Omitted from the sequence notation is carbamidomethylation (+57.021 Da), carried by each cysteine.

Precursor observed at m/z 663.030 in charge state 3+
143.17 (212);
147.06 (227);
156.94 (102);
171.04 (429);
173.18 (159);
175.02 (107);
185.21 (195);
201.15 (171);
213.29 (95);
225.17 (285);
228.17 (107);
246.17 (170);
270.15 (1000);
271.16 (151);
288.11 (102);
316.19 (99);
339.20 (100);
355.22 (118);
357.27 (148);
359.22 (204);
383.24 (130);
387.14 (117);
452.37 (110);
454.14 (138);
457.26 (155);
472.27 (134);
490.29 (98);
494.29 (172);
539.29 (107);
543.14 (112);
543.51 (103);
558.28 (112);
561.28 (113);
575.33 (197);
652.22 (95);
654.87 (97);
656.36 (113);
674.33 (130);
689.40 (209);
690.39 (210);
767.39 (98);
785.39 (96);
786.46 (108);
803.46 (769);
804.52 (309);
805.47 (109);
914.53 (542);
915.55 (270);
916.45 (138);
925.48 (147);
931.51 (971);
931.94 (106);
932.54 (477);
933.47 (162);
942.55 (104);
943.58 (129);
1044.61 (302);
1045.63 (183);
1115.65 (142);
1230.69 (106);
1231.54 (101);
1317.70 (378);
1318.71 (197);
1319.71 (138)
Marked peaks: 147.06 -> y(1); 246.17 -> y(2); 359.22 -> y(3); 575.33 -> y(5); 689.40 -> y(6); 803.46 -> y(7); 931.51 -> y(8); 1044.61 -> y(9); 1115.65 -> y(10); 1230.69 -> y(11); 1317.70 -> y(12); 171.04 -> b(2); 270.15 -> b(3); 383.24 -> b(4); 943.58 -> b(10); 472.27 -> b(10)^2; 228.17 -> y(2)-H2O; 785.39 -> y(7)-H2O; 452.37 -> b(5)-H2O; 539.29 -> b(6)-H2O; 925.48 -> b(10)-H2O; 143.17 -> a(2); 355.22 -> a(4); 558.28 -> y(10)^2 or y(5)-NH3; 804.52 -> y(7) iso1; 1045.63 -> y(9) iso1; 1231.54 -> y(11) iso1; 1318.71 -> y(12) iso1
Proposed sequence: GLVISSISDAIQNNSELVK
How sure: firm
Other possibilities: none
Theoretical neutral mass: 1986.0633 Da
Intensity explained: 56%
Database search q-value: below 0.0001
Precursor neutral mass: 1986.068 Da
Order not shown by the fragments: G1-L2, S5-I7, S15-E16

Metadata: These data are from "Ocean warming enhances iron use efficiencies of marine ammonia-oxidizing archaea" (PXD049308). Origin (species): Nitrosopumilus maritimus SCM1. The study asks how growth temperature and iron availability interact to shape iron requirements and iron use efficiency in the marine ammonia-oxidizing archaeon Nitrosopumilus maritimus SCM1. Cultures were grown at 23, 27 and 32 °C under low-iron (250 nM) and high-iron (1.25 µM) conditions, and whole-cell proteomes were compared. Recorded for this sample: strain: SCM1; material: whole cells; medium: trace metal clean medium with 1 mM ammonia. The protein sample was treated with trypsin for digestion. The instrument was Orbitrap Fusion. The fragment scans are low resolution (about ±0.5 m/z).